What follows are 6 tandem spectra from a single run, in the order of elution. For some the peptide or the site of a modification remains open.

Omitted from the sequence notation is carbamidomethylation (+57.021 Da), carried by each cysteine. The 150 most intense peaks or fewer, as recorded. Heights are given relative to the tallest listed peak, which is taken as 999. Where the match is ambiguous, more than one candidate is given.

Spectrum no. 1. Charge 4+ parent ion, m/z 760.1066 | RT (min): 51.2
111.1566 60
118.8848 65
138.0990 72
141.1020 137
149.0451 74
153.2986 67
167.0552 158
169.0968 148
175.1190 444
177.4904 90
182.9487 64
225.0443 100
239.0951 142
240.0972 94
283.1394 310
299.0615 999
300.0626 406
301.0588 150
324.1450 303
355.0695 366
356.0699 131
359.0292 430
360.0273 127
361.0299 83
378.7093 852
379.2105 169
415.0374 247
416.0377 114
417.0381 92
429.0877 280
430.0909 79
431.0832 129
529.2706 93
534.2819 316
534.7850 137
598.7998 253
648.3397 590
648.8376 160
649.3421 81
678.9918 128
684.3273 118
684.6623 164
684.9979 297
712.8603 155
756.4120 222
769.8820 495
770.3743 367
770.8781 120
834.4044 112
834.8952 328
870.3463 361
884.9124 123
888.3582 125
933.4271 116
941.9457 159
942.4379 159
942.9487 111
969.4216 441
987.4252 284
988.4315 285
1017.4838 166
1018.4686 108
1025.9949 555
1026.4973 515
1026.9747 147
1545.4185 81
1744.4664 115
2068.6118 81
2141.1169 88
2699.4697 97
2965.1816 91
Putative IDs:
#1 WHSFGADSVPANTENEVEPVDARPAADR (0.99)
Modifications: none
Intensity explained: 57%
Source protein: Amyloid-beta precursor protein (APP, P05067)
Protein's organism: Homo sapiens
Order not shown by the fragments: W1-H2, S3-S8, P10-A11, P19-D21, A22-R23, P24-D27
Interpreted peaks: 175.1190 -> y1, 529.2706 -> y5, 756.4120 -> y7, 378.7093 -> y7^2+, 534.2819 -> y10^2+, 598.7998 -> y11^2+, 648.3397 -> y12^2+, 712.8603 -> y13^2+, 769.8820 -> y14^2+, 834.4044 -> y15^2+, 884.9124 -> y16^2+, 941.9457 -> y17^2+, 1025.9949 -> y19^2+, 684.3273 -> y19^3+, 324.1450 -> b2, 888.3582 -> b8, 987.4252 -> b9, 933.4271 -> y17-17^2+, 1017.4838 -> y19-17^2+, 870.3463 -> b8-18, 969.4216 -> b9-18, 141.1020 -> internal PA-28, 169.0968 -> internal PA, 283.1394 -> internal PAN, 379.2105 -> y7^2+ iso1, 534.7850 -> y10^2+ iso1, 648.8376 -> y12^2+ iso1, 649.3421 -> y12^2+ iso2, 684.6623 -> y19^3+ iso1, 684.9979 -> y19^3+ iso2, 988.4315 -> b9 iso1, 1026.4973 -> y19^2+ iso1

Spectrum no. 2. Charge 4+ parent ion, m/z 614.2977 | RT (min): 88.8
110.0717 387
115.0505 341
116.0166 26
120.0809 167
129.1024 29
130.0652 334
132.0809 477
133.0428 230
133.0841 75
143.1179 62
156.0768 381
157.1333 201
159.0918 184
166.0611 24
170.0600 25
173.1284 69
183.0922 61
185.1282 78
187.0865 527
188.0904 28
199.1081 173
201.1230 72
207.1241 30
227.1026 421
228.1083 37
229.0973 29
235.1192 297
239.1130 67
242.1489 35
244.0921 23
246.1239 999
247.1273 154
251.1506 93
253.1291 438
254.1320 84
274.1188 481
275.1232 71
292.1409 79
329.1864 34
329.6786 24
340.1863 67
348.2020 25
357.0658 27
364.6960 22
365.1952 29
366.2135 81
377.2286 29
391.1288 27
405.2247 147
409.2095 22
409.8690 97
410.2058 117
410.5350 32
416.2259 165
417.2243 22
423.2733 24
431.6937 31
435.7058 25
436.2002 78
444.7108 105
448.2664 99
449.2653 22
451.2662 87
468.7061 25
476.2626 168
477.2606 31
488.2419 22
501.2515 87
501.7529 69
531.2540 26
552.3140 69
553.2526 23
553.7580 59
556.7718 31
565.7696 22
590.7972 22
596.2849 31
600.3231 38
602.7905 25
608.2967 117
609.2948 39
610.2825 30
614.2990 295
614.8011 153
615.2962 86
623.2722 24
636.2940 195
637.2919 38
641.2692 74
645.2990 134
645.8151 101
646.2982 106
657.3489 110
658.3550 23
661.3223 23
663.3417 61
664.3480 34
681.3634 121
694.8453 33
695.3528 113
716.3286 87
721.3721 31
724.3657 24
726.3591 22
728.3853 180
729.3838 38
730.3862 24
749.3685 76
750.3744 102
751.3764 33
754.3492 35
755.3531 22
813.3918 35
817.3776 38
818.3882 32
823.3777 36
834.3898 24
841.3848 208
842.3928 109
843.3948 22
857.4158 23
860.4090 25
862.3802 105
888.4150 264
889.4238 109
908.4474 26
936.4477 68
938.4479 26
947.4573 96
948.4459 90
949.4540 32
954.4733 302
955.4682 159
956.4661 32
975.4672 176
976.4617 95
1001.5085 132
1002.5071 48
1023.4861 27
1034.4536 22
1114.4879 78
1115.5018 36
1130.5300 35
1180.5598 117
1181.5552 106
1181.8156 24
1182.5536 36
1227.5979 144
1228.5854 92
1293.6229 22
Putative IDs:
#1 SWSLLHTECLPEICAGPHLPH (0.99)
Modifications: only the fixed ones
Intensity explained: 45%
Source protein: Reelin (RELN, P78509)
Protein's organism: Homo sapiens
Order not shown by the fragments: S1-W2, S3-E8, P17-H18
Interpreted peaks: 156.0768 -> y1, 253.1291 -> y2, 366.2135 -> y3, 600.3231 -> y5, 657.3489 -> y6, 728.3853 -> y7, 364.6960 -> y7^2+, 888.4150 -> y8, 444.7108 -> y8^2+, 1001.5085 -> y9, 501.2515 -> y9^2+, 1130.5300 -> y10, 565.7696 -> y10^2+, 409.8690 -> y11^3+, 274.1188 -> b2, 954.4733 -> b8, 1114.4879 -> b9, 1227.5979 -> b10, 235.1192 -> y2-18, 348.2020 -> y3-18, 556.7718 -> y10-18^2+, 936.4477 -> b8-18, 246.1239 -> a2, 614.2990 -> precursor^4+, 292.1409 -> internal GPH, 340.1863 -> internal LPE, 391.1288 -> internal TEC, 405.2247 -> internal GPHL, 451.2662 -> internal SLLH, 110.0717 -> immonium H, 133.0428 -> immonium C(cam), 159.0918 -> immonium W, 247.1273 -> a2 iso1, 254.1320 -> y2 iso1, 275.1232 -> b2 iso1, 410.2058 -> y11^3+ iso1, 501.7529 -> y9^2+ iso1, 658.3550 -> y6 iso1, 729.3838 -> y7 iso1, 730.3862 -> y7 iso2, 889.4238 -> y8 iso1, 955.4682 -> b8 iso1, 956.4661 -> b8 iso2, 1002.5071 -> y9 iso1

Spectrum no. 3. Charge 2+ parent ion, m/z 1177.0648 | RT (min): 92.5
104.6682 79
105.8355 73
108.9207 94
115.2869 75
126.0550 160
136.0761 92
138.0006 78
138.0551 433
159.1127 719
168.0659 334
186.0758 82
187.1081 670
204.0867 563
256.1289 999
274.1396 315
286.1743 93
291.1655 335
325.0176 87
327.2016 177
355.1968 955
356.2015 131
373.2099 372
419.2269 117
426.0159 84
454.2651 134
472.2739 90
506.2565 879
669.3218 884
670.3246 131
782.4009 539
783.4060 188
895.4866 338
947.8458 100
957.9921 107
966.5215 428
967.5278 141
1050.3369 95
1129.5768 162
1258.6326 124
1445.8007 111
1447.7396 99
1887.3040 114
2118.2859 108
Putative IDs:
#1 SVSVVETDYDQYALLYSQGSK isolated at M+1 (0.75)
#2 SVSVVETDYDQ(+0.98)YALLYSQGSK (0.15)
The extra dalton could be deamidation or an isotope peak.
Source protein: Prostaglandin-H2 D-isomerase (PTGDS, P41222)
Protein's organism: Homo sapiens
Interpreted peaks under the best match: 291.1655 -> y3, 419.2269 -> y4, 506.2565 -> y5, 669.3218 -> y6, 782.4009 -> y7, 895.4866 -> y8, 966.5215 -> y9, 1129.5768 -> y10, 187.1081 -> b2, 274.1396 -> b3, 373.2099 -> b4, 472.2739 -> b5, 256.1289 -> b3-18, 355.1968 -> b4-18, 454.2651 -> b5-18, 159.1127 -> a2, 286.1743 -> internal VSV, 136.0761 -> immonium Y, 356.2015 -> b4-18 iso1, 670.3246 -> y6 iso1, 783.4060 -> y7 iso1, 967.5278 -> y9 iso1

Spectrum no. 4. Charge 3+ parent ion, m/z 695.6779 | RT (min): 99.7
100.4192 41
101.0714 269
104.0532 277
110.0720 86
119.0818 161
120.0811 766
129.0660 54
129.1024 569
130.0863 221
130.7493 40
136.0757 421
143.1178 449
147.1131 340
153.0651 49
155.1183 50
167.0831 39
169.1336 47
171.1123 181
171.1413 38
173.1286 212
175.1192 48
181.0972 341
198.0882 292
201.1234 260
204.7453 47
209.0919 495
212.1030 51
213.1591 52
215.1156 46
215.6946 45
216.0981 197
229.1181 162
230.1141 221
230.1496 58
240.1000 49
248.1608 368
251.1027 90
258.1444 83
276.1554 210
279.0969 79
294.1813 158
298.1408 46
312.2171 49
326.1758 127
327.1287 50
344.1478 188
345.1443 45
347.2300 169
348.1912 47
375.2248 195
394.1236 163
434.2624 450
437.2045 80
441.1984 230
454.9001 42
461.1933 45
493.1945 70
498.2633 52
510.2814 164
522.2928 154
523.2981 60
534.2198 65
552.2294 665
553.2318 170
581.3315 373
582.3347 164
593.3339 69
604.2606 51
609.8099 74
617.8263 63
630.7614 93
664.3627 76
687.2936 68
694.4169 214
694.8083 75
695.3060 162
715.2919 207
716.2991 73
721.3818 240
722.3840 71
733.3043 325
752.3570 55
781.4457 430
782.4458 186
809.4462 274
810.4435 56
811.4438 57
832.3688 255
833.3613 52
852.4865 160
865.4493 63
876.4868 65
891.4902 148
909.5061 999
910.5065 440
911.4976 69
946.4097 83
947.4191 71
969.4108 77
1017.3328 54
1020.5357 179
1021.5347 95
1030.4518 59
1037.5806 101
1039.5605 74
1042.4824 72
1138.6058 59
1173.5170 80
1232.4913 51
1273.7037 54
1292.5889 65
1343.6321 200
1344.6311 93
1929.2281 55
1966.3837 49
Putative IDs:
#1 EPLDDYVNTQGASLFSVTK isolated at M+1 (0.90)
Modifications: none
Intensity explained: 65%
Source protein: Plasminogen (PLG, P00747)
Protein's organism: Homo sapiens
Order not shown by the fragments: E1-Y6, T9-Q10, S13-L14
Interpreted peaks: 147.1131 -> y1, 248.1608 -> y2, 347.2300 -> y3, 434.2624 -> y4, 581.3315 -> y5, 781.4457 -> y7, 852.4865 -> y8, 909.5061 -> y9, 1138.6058 -> y11, 733.3043 -> b6, 832.3688 -> b7, 946.4097 -> b8, 129.1024 -> y1-18, 130.0863 -> y1-17, 230.1496 -> y2-18, 891.4902 -> y9-18, 1020.5357 -> y10-17, 510.2814 -> y10-18^2+, 617.8263 -> y12-18^2+, 209.0919 -> b2-18, 437.2045 -> b4-18, 552.2294 -> b5-18, 715.2919 -> b6-18, 129.0660 -> internal GA, 173.1286 -> internal SL-28, 198.0882 -> internal NT-18, 201.1234 -> internal SL, 212.1030 -> internal TQ-18, 216.0981 -> internal NT, 229.1181 -> internal LD, 230.1141 -> internal TQ, 251.1027 -> internal DY-28, 279.0969 -> internal DY, 344.1478 -> internal LDD, 348.1912 -> internal SLF, 394.1236 -> internal DDY, 441.1984 -> internal PLDD, 493.1945 -> internal DDYV, 604.2606 -> internal PLDDY, 101.0714 -> immonium Q, 120.0811 -> immonium F, 136.0757 -> immonium Y, 553.2318 -> b5-18 iso1, 582.3347 -> y5 iso1, 716.2991 -> b6-18 iso1, 782.4458 -> y7 iso1, 910.5065 -> y9 iso1, 947.4191 -> b8 iso1, 1021.5347 -> y10-17 iso1

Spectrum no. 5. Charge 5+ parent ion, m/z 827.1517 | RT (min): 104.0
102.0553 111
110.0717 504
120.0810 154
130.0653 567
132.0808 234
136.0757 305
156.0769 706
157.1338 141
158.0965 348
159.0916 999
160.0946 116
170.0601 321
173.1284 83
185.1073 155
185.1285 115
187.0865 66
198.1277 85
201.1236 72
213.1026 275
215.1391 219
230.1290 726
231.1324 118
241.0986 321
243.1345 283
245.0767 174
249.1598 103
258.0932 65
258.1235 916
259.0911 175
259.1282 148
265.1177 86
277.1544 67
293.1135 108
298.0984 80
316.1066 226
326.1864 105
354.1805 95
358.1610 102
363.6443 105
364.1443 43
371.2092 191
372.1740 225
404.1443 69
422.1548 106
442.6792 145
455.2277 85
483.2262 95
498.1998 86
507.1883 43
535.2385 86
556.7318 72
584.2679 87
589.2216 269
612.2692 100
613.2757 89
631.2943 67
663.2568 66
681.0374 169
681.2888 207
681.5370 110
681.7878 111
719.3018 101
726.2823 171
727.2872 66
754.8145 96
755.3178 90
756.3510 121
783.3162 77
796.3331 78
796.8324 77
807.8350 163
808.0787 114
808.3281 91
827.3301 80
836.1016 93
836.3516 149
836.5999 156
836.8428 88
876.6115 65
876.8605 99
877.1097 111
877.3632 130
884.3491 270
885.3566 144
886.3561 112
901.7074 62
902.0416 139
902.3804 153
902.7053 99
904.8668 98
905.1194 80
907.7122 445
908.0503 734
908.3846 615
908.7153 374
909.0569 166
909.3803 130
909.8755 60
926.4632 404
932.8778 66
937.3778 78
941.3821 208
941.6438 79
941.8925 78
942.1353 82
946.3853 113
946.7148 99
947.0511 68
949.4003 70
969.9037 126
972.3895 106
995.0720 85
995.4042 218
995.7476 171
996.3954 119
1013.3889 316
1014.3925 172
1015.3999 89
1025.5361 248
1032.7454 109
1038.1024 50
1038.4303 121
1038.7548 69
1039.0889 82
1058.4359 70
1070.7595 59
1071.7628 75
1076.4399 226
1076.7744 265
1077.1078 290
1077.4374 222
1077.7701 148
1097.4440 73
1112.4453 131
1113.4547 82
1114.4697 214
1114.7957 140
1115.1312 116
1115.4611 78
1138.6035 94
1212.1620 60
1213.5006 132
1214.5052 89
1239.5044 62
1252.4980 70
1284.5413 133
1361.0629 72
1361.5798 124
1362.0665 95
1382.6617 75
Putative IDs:
#1 WALEEYLDEFDPCHCRPCQNGGLATVEGTHCLCH (0.90)
Modifications: only the fixed ones
Intensity explained: 58%
Source protein: Complement component C7 (C7, P10643)
Protein's organism: Homo sapiens
Order not shown by the fragments: W1-A2, E4-L7, F10-D11, P12-Q19, G21-L23, G28-T29, C31-L32
Interpreted peaks: 156.0769 -> y1, 316.1066 -> y2, 589.2216 -> y4, 726.2823 -> y5, 363.6443 -> y5^2+, 884.3491 -> y7, 442.6792 -> y7^2+, 1013.3889 -> y8, 1112.4453 -> y9, 556.7318 -> y9^2+, 1213.5006 -> y10, 1284.5413 -> y11, 756.3510 -> y14^2+, 1361.0629 -> y23^2+, 907.7122 -> y23^3+, 995.0720 -> y25^3+, 1038.1024 -> y26^3+, 1076.4399 -> y27^3+, 258.1235 -> b2, 371.2092 -> b3, 836.3516 -> b19^3+, 298.0984 -> y2-18, 498.1998 -> y8-18^2+, 230.1290 -> a2, 157.1338 -> internal AL-28, 173.1284 -> internal TV-28, 185.1285 -> internal AL, 201.1236 -> internal TV, 215.1391 -> internal LE-28, 243.1345 -> internal LE, 245.0767 -> internal DE, 249.1598 -> internal YL-28, 259.0911 -> internal EE, 265.1177 -> internal EY-28, 277.1544 -> internal YL, 293.1135 -> internal EY, 358.1610 -> internal LDE, 372.1740 -> internal LEE, 404.1443 -> internal EEY-18, 422.1548 -> internal EEY, 535.2385 -> internal LEEY, 808.3281 -> internal PCHCRP, 102.0553 -> immonium E, 110.0717 -> immonium H, 120.0810 -> immonium F, 136.0757 -> immonium Y, 159.0916 -> immonium W, 160.0946 -> immonium W iso1, 231.1324 -> a2 iso1, 259.1282 -> b2 iso1, 364.1443 -> y5^2+ iso1, 727.2872 -> y5 iso1, 885.3566 -> y7 iso1, 886.3561 -> y7 iso2, 908.0503 -> y23^3+ iso1, 908.3846 -> y23^3+ iso2, 908.7153 -> y23^3+ iso3, 995.4042 -> y25^3+ iso1, 995.7476 -> y25^3+ iso2, 1014.3925 -> y8 iso1, 1015.3999 -> y8 iso2, 1038.4303 -> y26^3+ iso1, 1076.7744 -> y27^3+ iso1, 1077.1078 -> y27^3+ iso2, 1077.4374 -> y27^3+ iso3, 1113.4547 -> y9 iso1, 1214.5052 -> y10 iso1

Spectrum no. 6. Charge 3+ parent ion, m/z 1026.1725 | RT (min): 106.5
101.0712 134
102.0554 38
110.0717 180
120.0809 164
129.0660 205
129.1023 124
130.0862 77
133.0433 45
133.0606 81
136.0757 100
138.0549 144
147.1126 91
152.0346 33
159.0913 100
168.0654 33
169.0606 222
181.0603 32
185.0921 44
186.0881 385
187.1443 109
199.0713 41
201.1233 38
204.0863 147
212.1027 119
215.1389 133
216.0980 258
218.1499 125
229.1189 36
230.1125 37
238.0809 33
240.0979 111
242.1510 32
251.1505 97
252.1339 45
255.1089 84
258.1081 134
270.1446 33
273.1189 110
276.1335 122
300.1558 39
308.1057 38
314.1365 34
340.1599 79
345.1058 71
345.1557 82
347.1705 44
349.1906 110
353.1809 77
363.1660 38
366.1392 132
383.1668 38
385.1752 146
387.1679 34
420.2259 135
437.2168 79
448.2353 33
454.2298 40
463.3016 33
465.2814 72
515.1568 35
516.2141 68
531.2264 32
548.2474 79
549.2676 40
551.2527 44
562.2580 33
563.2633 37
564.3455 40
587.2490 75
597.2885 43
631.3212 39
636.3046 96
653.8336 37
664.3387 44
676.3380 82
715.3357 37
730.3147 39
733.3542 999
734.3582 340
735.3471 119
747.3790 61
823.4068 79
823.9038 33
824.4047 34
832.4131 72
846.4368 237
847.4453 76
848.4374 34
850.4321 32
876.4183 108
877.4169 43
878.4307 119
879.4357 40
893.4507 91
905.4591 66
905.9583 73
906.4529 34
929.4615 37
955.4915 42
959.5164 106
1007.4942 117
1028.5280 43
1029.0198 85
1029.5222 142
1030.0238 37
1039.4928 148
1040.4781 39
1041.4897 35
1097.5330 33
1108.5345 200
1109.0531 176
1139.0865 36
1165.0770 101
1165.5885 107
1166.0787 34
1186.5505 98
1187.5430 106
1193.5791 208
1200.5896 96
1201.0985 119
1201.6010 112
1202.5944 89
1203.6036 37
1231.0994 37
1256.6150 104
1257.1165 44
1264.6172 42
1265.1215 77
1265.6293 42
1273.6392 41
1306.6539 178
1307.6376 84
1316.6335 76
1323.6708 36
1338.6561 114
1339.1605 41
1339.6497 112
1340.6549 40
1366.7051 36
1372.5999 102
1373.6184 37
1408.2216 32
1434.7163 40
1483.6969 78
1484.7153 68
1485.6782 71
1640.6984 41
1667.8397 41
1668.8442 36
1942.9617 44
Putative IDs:
#1 GQSQFQALCFVTQLQHNEIIPSEAMAK isolated at M+1 (0.75)
#2 GQSQFQ(+0.98)ALCFVTQLQHNEIIPSEAMAK (0.15)
The extra dalton could be deamidation or an isotope peak.
Source protein: Out at first protein homolog (OAF, Q86UD1)
Protein's organism: Homo sapiens
Interpreted peaks under the best match: 147.1126 -> y1, 218.1499 -> y2, 349.1906 -> y3, 420.2259 -> y4, 549.2676 -> y5, 636.3046 -> y6, 733.3542 -> y7, 846.4368 -> y8, 959.5164 -> y9, 905.4591 -> y16^2+, 1028.5280 -> y18^2+, 1108.5345 -> y19^2+, 1165.0770 -> y20^2+, 1200.5896 -> y21^2+, 1264.6172 -> y22^2+, 186.0881 -> b2, 273.1189 -> b3, 548.2474 -> b5, 129.1023 -> y1-18, 130.0862 -> y1-17, 201.1233 -> y2-17, 715.3357 -> y7-18, 169.0606 -> b2-17, 255.1089 -> b3-18, 383.1668 -> b4-18, 531.2264 -> b5-17, 730.3147 -> b7-17, 314.1365 -> internal PSE, 345.1557 -> internal ALC, 347.1705 -> internal FQA, 363.1660 -> internal SQF, 516.2141 -> internal PSEAM, 587.2490 -> internal PSEAMA, 101.0712 -> immonium Q, 102.0554 -> immonium E, 110.0717 -> immonium H, 120.0809 -> immonium F, 133.0433 -> immonium C(cam), 734.3582 -> y7 iso1, 847.4453 -> y8 iso1, 905.9583 -> y16^2+ iso1, 906.4529 -> y16^2+ iso2, 1165.5885 -> y20^2+ iso1, 1201.0985 -> y21^2+ iso1, 1201.6010 -> y21^2+ iso2, 1265.1215 -> y22^2+ iso1, 1265.6293 -> y22^2+ iso2

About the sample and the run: The biological material was derived from Homo sapiens. Fragment ions were generated by HCD.